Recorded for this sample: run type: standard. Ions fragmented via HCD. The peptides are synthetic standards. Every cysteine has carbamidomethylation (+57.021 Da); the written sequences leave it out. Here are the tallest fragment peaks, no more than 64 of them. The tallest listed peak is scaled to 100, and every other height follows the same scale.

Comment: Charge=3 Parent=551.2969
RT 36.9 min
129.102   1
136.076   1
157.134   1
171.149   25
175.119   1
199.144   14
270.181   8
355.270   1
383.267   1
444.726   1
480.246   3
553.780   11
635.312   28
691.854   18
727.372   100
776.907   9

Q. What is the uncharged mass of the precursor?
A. It comes to 1650.869 Da, via (m/z − 1.00728) × 3.

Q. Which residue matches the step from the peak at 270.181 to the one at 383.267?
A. The separation is 113.086, consistent with leucine or isoleucine (L/I) at residue mass 113.084.

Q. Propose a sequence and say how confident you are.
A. VVALYFAAARCAPSR, very strong

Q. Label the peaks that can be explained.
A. 136.076: immonium Y; 171.149: a2; 175.119: y1; 199.144: b2; 270.181: b3; 355.270: a4; 383.267: b4; 444.726: y8²⁺; 480.246: y9²⁺; 553.780: y10²⁺; 635.312: y11²⁺; 691.854: y12²⁺; 727.372: y13²⁺; 776.907: y14²⁺

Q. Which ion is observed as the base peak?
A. m/z 727.372 is labelled y13²⁺, which refers to the last 13 residues (ALYFAAARCAPSR), charge 2+.

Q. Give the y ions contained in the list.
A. y1, y8, y9, y10, y11, y12, y13 and y14.